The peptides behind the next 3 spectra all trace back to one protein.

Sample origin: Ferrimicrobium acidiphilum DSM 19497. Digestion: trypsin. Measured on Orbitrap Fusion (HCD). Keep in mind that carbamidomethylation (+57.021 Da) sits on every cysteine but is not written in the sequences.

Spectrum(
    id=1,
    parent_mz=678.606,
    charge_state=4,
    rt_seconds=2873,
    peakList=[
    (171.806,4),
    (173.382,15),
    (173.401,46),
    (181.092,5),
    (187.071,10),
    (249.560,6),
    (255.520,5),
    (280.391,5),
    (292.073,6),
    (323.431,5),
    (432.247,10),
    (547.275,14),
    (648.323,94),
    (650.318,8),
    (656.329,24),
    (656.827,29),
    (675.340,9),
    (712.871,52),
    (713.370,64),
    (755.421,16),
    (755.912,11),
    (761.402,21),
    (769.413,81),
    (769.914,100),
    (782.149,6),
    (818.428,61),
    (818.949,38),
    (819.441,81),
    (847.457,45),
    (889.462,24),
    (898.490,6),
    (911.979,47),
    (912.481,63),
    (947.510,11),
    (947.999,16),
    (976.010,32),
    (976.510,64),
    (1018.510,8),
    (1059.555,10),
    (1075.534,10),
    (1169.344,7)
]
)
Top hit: DRQQFLSALHDLLVGEAGITDEVGK
Estimated probability: 99%
Annotation:
187.071,int. GE
432.247,y4
547.275,y5
648.323,y6
656.329,b11++
656.827,b11++ isotope
712.871,b12++
713.370,b12++ isotope
761.402,y7
769.413,b13++
769.914,b13++ isotope
818.428,y8
818.949,b14++
847.457,b15++
889.462,y9
911.979,b16++
912.481,b16++ isotope
976.010,b18++
976.510,b18++ isotope
1018.510,y10
1059.555,b9
1075.534,y11

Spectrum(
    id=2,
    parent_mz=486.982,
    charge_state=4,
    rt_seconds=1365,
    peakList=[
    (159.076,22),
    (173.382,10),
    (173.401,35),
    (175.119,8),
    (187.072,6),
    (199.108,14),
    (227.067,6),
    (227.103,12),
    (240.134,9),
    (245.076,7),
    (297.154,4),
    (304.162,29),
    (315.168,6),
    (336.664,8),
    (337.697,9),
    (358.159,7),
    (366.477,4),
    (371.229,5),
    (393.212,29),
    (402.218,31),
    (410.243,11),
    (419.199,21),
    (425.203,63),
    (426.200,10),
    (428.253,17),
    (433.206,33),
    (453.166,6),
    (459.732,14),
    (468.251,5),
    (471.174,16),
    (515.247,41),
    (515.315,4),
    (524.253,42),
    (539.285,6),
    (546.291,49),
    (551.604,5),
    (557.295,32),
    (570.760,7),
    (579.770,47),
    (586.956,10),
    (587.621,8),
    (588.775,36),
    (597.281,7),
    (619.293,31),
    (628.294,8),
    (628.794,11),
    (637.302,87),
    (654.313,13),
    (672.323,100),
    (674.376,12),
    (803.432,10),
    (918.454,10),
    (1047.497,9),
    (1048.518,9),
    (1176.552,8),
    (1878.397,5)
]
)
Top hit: DAKLEDPEEDEKIEER
Estimated probability: 99%
Annotation:
159.076,a2
175.119,y1
187.072,b2
199.108,int. PE-CO
227.067,int. ED-H2O
227.103,int. PE
245.076,int. ED
297.154,b3-H2O
304.162,y2
315.168,b3
336.664,b6++
337.697,y5++
371.229,int. KLE
393.212,y6-H2O++
402.218,y6++
410.243,b4-H2O
425.203,y10+++
428.253,b4
433.206,y3
459.732,y7++
471.174,int. EDPE
515.247,y8-H2O++
524.253,y8++
539.285,b5-H2O
546.291,y4
557.295,b5
579.770,y9-H2O++
586.956,y14+++
588.775,y9++
628.294,y10-H2O++
628.794,y10-NH3++
637.302,y10++
654.313,b6-H2O
672.323,b6
803.432,y6
918.454,y7
1047.497,y8
1176.552,y9

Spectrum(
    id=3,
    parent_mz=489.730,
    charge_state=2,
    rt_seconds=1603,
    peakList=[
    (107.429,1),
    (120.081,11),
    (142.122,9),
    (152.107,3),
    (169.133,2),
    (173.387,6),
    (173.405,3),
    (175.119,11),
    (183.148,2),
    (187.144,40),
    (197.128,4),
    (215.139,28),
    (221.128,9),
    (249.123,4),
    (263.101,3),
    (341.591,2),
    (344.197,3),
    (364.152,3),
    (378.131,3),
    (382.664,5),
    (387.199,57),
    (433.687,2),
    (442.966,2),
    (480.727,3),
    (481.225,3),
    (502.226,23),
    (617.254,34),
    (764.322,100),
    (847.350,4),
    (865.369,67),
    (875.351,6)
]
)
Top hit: ITFDDPDR
Estimated probability: 99%
Annotation:
120.081,imm(F)
175.119,y1
187.144,a2
197.128,b2-H2O
215.139,b2
221.128,int. TF-CO
249.123,int. TF
263.101,int. FD
344.197,b3-H2O
364.152,int. TFD
378.131,int. FDD
382.664,y6++
387.199,y3
480.727,precursor-H2O++
481.225,precursor-H2O++ isotope
502.226,y4
617.254,y5
764.322,y6
865.369,y7

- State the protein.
  DNA repair protein RecN (recN, A0A0D8FYB3).

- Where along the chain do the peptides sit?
  DAKLEDPEEDEKIEER (181-196), DRQQFLSALHDLLVGEAGITDEVGK (205-229), ITFDDPDR (370-377).

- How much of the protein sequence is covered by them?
  49/527 residues (9%).